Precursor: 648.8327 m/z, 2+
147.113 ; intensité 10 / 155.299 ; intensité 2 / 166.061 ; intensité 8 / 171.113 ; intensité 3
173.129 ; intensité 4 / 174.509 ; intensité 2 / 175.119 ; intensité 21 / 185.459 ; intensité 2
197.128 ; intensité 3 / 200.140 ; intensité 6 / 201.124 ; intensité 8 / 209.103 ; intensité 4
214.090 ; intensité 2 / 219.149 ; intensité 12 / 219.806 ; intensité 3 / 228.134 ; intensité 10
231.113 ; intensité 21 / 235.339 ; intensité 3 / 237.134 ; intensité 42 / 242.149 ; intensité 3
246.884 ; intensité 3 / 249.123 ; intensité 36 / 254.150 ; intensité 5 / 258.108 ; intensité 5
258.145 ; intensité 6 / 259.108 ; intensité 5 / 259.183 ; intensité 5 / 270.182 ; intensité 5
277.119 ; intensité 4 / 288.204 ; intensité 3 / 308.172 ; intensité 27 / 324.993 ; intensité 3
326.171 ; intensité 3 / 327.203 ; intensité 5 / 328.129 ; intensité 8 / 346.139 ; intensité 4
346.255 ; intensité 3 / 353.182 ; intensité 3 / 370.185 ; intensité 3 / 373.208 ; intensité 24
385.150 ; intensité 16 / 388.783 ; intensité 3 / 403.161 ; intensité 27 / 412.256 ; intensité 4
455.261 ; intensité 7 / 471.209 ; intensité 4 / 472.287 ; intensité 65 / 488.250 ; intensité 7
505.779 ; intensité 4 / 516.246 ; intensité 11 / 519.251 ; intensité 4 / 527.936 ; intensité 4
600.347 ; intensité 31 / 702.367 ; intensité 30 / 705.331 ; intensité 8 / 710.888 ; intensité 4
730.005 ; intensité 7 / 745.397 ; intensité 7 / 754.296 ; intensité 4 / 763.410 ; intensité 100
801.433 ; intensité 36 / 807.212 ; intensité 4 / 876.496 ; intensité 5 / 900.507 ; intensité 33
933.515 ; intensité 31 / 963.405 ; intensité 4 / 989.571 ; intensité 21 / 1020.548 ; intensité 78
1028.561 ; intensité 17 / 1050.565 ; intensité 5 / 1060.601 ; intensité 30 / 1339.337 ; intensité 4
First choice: EFSGLYQPLSR
Assignment confidence: confident, 99%
Modified residues: none
Formula: C59H89N15O18
Calculated mass: 1295.6510 Da
Intensity explained: 51%
Cleavages seen: 7 of 10
Protein's organism: Mus musculus
Neutral mass: 1295.651 Da
Residues the ladder does not order: E1-F2, P8-S10
Labelled peaks:
- internal-GL, 171.113
- internal-LS-CO, 173.129
- y(1), 175.119
- internal-LS, 201.124
- a(2), 249.123
- internal-SGL, 258.145
- b(2)-H2O, 259.108
- b(2), 277.119
- b(3)-H2O, 346.139
- y(6)-H2O++, 373.208
- b(4)-H2O, 403.161
- y(4)-NH3, 455.261
- y(4), 472.287
- b(5)-H2O, 516.246
- y(5), 600.347
- y(6)-H2O, 745.397
- y(6), 763.410
- y(7), 876.496
- y(8), 933.515
- y(9), 1020.548

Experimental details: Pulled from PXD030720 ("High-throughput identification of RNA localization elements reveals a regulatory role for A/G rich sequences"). organism=Mus musculus. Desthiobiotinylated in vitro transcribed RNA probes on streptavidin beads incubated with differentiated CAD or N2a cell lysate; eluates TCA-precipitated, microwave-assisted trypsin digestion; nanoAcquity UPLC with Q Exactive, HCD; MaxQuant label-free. Conditions of this sample: material: RNA pull-down eluate from differentiated neuronal cell lysate; extract: desthiobiotinylated RNA affinity purification. The protein sample was treated with trypsin for digestion. Measured on Q Exactive HF. Peaks come from MaxQuant's processed lists, in which most multiply charged fragments are given as 1+.